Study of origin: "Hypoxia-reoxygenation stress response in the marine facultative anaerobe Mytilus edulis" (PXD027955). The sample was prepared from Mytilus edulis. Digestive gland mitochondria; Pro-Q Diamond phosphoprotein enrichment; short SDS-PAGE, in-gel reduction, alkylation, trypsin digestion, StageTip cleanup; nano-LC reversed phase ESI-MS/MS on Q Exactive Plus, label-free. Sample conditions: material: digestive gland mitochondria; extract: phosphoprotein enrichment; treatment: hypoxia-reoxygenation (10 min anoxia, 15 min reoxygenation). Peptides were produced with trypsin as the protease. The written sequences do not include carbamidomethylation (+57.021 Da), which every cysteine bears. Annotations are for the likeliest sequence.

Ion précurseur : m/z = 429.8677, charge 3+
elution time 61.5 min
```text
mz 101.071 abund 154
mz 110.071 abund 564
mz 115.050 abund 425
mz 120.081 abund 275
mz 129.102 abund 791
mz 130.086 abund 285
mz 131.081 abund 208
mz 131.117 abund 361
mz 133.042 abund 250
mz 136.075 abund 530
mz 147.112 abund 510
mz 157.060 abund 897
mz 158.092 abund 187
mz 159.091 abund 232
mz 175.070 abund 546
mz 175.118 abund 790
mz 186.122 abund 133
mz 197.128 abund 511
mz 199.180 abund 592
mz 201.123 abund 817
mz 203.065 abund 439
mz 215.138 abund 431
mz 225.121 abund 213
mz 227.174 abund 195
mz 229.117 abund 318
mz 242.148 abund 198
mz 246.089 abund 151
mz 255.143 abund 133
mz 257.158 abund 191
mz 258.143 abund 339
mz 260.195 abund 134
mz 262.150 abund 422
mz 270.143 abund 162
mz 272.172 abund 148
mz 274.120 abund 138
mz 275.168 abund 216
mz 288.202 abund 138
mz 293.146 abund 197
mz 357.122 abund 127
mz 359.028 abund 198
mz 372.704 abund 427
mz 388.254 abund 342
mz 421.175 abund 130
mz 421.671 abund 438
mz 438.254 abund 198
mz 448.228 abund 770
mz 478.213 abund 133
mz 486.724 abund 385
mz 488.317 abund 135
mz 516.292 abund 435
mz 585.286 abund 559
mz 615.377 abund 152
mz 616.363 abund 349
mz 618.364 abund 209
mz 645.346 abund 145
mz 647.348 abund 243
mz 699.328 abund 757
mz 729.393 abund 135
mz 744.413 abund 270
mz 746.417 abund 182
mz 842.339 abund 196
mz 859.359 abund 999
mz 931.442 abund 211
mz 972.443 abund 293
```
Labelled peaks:
ion	m/z
y1 +R	175.118
y2 +S	262.150
y3 +W	448.228
y4 +H	585.286
y4++	293.146
y5 +N	699.328
y6 +C	859.359
y7 +L	972.443
y7++	486.724
b2 +SD	203.065
y1-NH3	158.092
y6-NH3	842.339
y6-H2O++	421.175
y6-NH3++	421.671
y7-NH3++	478.213
a2	175.070
Imm-H	110.071
Imm-C(cam)	133.042
Imm-W	159.091
Candidate: SDLLCNHWSR
Confidence: high
Runners-up: n/a
Modifications: only the fixed ones; Chemical formula: C54H82N18O17S; Calculated monoisotopic mass: 1286.5826 Da; Precursor mass error: -1.0 ppm; Cleavages seen: 8 of 9; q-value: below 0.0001; Precursor neutral mass: 1286.581 Da